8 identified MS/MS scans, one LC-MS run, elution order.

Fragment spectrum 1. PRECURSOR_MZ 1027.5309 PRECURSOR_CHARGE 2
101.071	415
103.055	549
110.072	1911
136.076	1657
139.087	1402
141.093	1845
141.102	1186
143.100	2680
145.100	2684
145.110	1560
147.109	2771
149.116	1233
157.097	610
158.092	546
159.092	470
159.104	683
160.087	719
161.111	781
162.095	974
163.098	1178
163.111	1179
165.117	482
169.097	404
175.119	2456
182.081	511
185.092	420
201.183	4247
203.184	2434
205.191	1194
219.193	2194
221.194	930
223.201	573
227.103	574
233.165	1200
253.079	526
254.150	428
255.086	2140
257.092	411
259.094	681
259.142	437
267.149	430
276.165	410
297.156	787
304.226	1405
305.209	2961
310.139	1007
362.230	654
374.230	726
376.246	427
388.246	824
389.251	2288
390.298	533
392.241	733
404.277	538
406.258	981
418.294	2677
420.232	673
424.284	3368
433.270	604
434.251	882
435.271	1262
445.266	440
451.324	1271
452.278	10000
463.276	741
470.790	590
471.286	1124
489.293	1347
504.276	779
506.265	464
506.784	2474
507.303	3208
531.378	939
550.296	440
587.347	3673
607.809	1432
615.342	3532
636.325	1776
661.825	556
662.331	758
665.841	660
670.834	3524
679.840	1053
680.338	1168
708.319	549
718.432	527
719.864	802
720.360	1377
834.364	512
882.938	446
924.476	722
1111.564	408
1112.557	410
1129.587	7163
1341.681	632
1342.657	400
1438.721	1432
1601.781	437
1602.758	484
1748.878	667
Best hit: (+304.21)-FYPPDPAQLSEDITR at M+1 (99%)
Monoisotopic mass: 2052.0471 Da
Taxon: Homo sapiens
Order not shown by the fragments: P3-D5, P6-L9, S10-E11
Ion assignments: 452.278 b1 | 1129.587 y10 | 587.347 a2 | 615.342 b2 | 424.284 a1 | 175.119 y1 | 389.251 y3 | 136.076 immonium Y | 1438.721 y13 | 720.360 y6 | 310.139 int. PPD | 719.864 y13++ | 297.156 int. PAQ | 504.276 y4 | 662.331 y12-H2O++ | 924.476 b5 | 158.092 y1-NH3 | 259.142 y2-NH3 | 1601.781 y14 | 101.071 immonium Q | 276.165 y2 | 1112.557 y10-NH3 | 1111.564 y10-H2O

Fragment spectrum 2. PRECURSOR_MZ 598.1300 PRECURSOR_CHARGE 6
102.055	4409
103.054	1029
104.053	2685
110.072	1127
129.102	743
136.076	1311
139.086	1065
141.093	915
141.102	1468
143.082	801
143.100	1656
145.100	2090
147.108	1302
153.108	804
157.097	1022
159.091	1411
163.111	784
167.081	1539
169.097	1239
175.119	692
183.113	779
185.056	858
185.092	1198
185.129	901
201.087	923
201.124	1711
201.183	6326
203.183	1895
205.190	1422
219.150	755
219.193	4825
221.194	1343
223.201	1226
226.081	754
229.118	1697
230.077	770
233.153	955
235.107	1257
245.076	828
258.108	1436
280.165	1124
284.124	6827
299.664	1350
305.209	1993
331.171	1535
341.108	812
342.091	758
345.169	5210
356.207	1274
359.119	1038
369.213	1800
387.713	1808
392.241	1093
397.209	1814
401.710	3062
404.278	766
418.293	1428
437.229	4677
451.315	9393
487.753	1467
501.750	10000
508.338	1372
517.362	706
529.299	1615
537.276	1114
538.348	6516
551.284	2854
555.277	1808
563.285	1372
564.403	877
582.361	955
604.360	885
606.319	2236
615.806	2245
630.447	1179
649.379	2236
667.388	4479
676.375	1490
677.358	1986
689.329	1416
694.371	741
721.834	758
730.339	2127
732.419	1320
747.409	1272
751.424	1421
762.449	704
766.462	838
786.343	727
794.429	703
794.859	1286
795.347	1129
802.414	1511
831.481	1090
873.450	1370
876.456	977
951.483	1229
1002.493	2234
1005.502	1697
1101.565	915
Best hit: (+304.21)-SHC(+57.02)IAEVENDEMPADLPSLAADFVESK(+304.21) at M+1 (98%)
Monoisotopic mass: 3581.7479 Da
Taxon: Homo sapiens
Order not shown by the fragments: N9-D10, M12-F23
Ion assignments: 501.750 b6++ | 451.315 y1 | 284.124 int. PAD | 538.348 y2 | 345.169 b3++ | 437.229 b5++ | 667.388 y3 | 102.055 immonium E | 401.710 b4++ | 551.284 b7++ | 104.053 immonium M | 615.806 b8++ | 649.379 y3-H2O | 1002.493 b6 | 730.339 b10++ | 305.209 tag ion | 677.358 y10-NH3++ | 397.209 int. PADL | 555.277 int. PSLAAD | 369.213 int. PSLA | 201.124 int. SL | 229.118 int. EV | 529.299 b2 | 167.081 int. PS-H2O | 802.414 b4 | 141.102 int. PA-CO | 258.108 int. AAD | 689.329 b3 | 873.450 b5 | 794.859 b11++ | 169.097 int. PA | 185.092 int. PS | 110.072 immonium H | 392.241 b1 | 359.119 int. END | 157.097 int. PS-CO | 201.087 int. AE | 1101.565 b7 | 185.129 int. IA | 766.462 y4 | 245.076 int. DE | 341.108 int. END-H2O | 143.082 int. AA | 183.113 int. SL-H2O | 230.077 int. ND | 786.343 b11-NH3++

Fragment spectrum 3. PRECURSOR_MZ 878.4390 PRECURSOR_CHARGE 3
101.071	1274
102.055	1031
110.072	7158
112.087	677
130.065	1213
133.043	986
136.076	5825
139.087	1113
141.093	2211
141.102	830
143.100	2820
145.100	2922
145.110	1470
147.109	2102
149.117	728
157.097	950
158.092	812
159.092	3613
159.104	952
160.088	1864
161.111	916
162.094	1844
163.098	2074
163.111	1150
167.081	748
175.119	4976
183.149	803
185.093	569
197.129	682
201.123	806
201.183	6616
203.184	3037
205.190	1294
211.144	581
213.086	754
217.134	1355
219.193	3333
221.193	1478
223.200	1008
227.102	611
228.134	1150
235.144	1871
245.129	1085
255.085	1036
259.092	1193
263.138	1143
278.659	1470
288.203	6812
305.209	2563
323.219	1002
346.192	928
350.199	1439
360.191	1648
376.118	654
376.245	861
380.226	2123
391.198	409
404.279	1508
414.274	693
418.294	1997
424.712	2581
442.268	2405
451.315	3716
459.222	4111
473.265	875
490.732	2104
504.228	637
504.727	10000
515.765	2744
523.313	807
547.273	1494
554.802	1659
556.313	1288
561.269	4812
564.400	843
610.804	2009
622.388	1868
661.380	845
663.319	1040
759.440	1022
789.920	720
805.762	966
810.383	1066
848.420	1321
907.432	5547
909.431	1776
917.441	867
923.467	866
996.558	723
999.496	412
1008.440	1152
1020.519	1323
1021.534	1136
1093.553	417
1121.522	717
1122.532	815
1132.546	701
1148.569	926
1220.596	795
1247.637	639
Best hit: (+304.21)-HNYEC(+57.02)LVYVQLPFMEDLR at M+3 (99%)
Monoisotopic mass: 2629.2976 Da
Taxon: Homo sapiens
Order not shown by the fragments: M14-D16
Ion assignments: 504.727 b5++ | 110.072 immonium H | 288.203 y2 | 136.076 immonium Y | 907.432 y7 | 175.119 y1 | 561.269 b6++ | 424.712 b4++ | 442.268 b1 | 610.804 b7++ | 360.191 b3++ | 278.659 b2++ | 1020.519 y8 | 848.420 b4 | 556.313 b2 | 101.071 immonium Q | 1008.440 b5 | 810.383 y6 | 663.319 y5 | 102.055 immonium E | 133.043 immonium C(cam) | 1148.569 y9 | 1122.532 b6 isotope | 158.092 y1-NH3 | 1220.596 b7 | 1121.522 b6 | 414.274 a1 | 112.087 immonium R-NH3 | 376.118 int. MED | 1247.637 y10 | 391.198 int. YVQ

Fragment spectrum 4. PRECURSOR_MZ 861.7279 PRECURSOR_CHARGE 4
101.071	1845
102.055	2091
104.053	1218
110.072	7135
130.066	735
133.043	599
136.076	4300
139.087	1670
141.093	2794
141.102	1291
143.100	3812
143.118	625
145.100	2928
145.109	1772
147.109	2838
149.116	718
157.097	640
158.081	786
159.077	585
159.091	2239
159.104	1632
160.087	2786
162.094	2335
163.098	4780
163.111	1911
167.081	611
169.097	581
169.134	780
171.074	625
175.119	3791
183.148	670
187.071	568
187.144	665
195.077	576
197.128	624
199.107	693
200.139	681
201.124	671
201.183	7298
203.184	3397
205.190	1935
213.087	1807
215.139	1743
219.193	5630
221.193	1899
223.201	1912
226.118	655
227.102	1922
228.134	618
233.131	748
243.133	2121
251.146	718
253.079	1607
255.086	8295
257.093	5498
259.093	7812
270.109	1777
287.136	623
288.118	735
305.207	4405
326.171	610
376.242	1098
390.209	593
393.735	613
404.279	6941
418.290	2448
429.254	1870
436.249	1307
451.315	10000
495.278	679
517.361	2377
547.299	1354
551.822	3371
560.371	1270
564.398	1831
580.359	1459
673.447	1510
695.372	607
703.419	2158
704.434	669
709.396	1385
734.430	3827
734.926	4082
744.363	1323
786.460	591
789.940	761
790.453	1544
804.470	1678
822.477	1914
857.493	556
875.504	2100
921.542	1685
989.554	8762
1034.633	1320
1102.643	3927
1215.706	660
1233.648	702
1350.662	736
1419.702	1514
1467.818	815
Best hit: (+304.21)-VLGETANILETGETLEPAGAHLVLEEK(+304.21) at M+2 (99%)
Monoisotopic mass: 3440.8864 Da
Taxon: Homo sapiens
Order not shown by the fragments: G3-E4, E10-E16, P17-H21
Ion assignments: 451.315 y1 | 989.554 b7 | 110.072 immonium H | 404.279 b1 | 734.926 y11++ isotope | 1102.643 b8 | 734.430 y11++ | 517.361 b2 | 703.419 b4 | 875.504 b6 | 102.055 immonium E | 822.477 y4 | 270.109 int. GET-H2O | 921.542 y5 | 804.470 b5 | 580.359 y2 | 709.396 y3 | 1034.633 y6 | 1467.818 y11 | 789.940 y12-H2O++ | 288.118 int. GET | 1215.706 b9 | 226.118 int. PAG | 786.460 b5-H2O | 857.493 b6-H2O

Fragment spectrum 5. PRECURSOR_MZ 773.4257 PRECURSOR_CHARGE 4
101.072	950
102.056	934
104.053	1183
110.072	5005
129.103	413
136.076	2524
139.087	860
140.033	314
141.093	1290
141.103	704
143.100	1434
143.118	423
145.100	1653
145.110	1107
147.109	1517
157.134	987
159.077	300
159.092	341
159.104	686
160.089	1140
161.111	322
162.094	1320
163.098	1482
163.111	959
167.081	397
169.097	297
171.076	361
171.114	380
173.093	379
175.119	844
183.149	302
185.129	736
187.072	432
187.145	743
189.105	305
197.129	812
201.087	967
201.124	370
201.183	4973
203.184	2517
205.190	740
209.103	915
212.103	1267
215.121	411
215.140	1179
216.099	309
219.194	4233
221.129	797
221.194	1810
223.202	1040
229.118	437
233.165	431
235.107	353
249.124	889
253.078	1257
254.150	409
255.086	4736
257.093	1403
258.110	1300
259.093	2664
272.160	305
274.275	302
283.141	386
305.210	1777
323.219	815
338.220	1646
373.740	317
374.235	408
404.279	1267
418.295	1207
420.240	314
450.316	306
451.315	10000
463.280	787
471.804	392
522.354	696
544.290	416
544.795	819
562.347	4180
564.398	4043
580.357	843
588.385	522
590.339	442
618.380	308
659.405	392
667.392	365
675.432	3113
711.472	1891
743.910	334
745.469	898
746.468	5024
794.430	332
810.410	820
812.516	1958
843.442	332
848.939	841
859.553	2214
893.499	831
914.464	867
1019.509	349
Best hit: (+304.21)-GTVLALTENNFDDTIAEGITFIK(+304.21) (90%)
Monoisotopic mass: 3089.6746 Da
Taxon: Homo sapiens
Order not shown by the fragments: G1-T2, T7-I19
Ion assignments: 451.315 y1 | 746.468 b5 | 562.347 b3 | 564.398 y2 | 675.432 b4 | 859.553 b6 | 812.516 y4 | 711.472 y3 | 305.210 tag ion | 258.110 int. AEG | 102.056 immonium E | 463.280 b2 | 254.150 int. GIT-H2O | 272.160 int. GIT

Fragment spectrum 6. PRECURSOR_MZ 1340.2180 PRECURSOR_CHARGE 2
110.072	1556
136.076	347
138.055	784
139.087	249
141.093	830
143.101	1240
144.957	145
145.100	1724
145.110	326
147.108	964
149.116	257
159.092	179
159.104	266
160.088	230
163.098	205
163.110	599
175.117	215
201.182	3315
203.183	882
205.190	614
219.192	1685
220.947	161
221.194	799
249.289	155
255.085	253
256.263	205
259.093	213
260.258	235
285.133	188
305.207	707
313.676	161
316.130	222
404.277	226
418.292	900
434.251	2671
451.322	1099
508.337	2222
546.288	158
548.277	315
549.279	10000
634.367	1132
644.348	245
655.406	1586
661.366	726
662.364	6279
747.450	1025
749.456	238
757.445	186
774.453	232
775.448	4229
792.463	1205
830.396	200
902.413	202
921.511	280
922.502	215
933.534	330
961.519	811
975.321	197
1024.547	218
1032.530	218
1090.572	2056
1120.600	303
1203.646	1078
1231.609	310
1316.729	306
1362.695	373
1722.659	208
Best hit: (+304.21)-EDLIWELLNQAQEHFGK(+304.21) at M+1 (98%)
Monoisotopic mass: 2677.4325 Da
Taxon: Homo sapiens
Order not shown by the fragments: N9-Q10, A11-Q12
Ion assignments: 549.279 b2 | 662.364 b3 | 775.448 b4 | 434.251 b1 | 508.337 y2 | 1090.572 b6 | 655.406 y3 | 110.072 immonium H | 792.463 y4 | 634.367 a3 | 451.322 y1 | 1203.646 b7 | 747.450 a4 | 961.519 b5 | 1362.695 y9 | 933.534 a5 | 1316.729 b8 | 1120.600 y7 | 921.511 y5 | 644.348 b3-H2O | 774.453 y4-H2O | 316.130 int. WE | 1032.530 y6-NH3 | 285.133 int. HF | 757.445 b4-H2O | 159.092 immonium W

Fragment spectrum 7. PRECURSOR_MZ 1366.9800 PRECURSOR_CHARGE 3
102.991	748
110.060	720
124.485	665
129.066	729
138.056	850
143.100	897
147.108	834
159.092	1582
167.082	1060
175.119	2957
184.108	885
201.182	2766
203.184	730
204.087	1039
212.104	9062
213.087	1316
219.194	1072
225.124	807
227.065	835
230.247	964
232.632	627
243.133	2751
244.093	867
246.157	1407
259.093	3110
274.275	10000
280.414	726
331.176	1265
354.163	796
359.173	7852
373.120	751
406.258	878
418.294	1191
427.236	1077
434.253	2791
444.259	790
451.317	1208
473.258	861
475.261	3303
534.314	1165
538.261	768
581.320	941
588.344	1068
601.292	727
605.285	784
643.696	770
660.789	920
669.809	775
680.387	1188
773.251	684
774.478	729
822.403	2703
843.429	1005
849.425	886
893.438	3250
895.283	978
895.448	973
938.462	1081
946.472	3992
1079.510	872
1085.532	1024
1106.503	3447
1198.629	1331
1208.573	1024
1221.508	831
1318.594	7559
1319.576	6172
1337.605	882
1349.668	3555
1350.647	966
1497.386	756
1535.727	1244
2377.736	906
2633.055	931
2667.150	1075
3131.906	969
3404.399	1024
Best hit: (+304.21)-TQC(+57.02)QAWEELEDQLPNFLEELPDC(+57.02)PC(+57.02)TLTQAR at M+3 (90%); alternatively (+304.21)-TQC(+57.02)QAWEELEDQLPN(+0.98)FLEELPDC(+57.02)PC(+57.02)TLTQAR at M+2 (5%)
Deamidation and a 13C precursor both add about 1 Da.
Monoisotopic mass: 4094.8967 Da
Taxon: Homo sapiens
Order not shown by the fragments: C3-Q4, L9-L20, P21-D22, C25-T26, T28-Q29
Ion assignments (first sequence): 1318.594 y11 | 1319.576 b8-H2O | 946.472 y8 | 1106.503 y9 | 475.261 y4 | 893.438 b5 | 175.119 y1 | 822.403 b4 | 159.092 immonium W | 246.157 y2 | 534.314 b2 | 588.344 y5 | 1208.573 b7 | 849.425 y7 | 1337.605 b8 | 406.258 b1 | 1079.510 b6 | 601.292 int. PNFLE

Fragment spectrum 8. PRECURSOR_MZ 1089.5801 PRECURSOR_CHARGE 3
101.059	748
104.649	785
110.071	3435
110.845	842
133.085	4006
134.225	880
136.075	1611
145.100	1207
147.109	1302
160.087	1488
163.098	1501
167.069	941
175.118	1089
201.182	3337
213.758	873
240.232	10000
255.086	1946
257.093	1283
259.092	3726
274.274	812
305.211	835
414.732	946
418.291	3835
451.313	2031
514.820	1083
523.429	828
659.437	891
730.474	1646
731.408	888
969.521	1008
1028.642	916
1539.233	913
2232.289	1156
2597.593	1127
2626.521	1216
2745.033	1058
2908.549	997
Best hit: (+304.21)-ILQAVQAAEDAAGQALQQADHTWATVVR at M+1 (85%)
Monoisotopic mass: 3264.7158 Da
Taxon: Homo sapiens
Order not shown by the fragments: L2-Q3, V5-A7, A8-D20, H21-T22, W23-V27
Ion assignments: 418.291 b1 | 110.071 immonium H | 730.474 b4 | 175.118 y1 | 969.521 y8 | 1028.642 b7 | 659.437 b3 | 731.408 y6 | 305.211 tag ion

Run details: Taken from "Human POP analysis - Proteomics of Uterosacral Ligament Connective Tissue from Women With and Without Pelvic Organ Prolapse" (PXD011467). Taxonomy: Homo sapiens. Experimental condition: material: uterosacral ligament connective tissue. Proteins were cut into peptides with trypsin. Which instrument? Q Exactive.